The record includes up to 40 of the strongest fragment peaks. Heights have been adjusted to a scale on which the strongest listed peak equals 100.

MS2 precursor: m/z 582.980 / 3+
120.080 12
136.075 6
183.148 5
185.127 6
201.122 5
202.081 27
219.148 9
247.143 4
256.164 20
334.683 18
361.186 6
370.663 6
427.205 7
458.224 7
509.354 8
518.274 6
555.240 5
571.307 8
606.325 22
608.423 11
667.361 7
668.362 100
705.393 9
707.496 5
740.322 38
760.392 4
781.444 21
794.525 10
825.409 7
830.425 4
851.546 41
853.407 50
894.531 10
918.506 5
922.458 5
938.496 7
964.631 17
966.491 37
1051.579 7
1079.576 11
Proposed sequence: R[Label:13C(6)15N(4)]DDGTGQLLLPLSDAR[Label:13C(6)15N(4)]
Probability: 0.99
PTMs: a heavy SILAC label on R1 and a heavy SILAC label on R16 | Elemental formula: C60[13C]12H123N15[15N]8O26 | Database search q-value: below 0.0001 | From protein: Plectin (PLEC, Q15149) | Measured neutral mass: 1745.918 Da | Order not fixed by the main ion series: R1-T5, G6-Q7, S13-D14
Ion assignments: 185.13: y1; 201.12: int LS; 256.16: y2; 334.68: y6^2+; 370.66: b7^2+; 427.21: b8^2+; 458.22: y4; 555.24: b5; 571.31: y5; 668.36: y6; 740.32: b7; 781.44: y7; 825.41: a8; 853.41: b8; 894.53: y8; 938.50: a9; 966.49: b9; 1051.58: a10; 1079.58: b10

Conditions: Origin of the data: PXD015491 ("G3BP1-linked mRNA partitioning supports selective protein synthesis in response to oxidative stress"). Organism: Homo sapiens. Sample details: strain: PC-3; material: cells; extract: streptavidin pull-down of APEX-biotinylated proteins; silac mix: light empty-vector APEX control and heavy APEX-G3BP1. Protein digestion was performed with trypsin. Acquisition details: instrument Orbitrap Fusion Lumos, fragmentation HCD.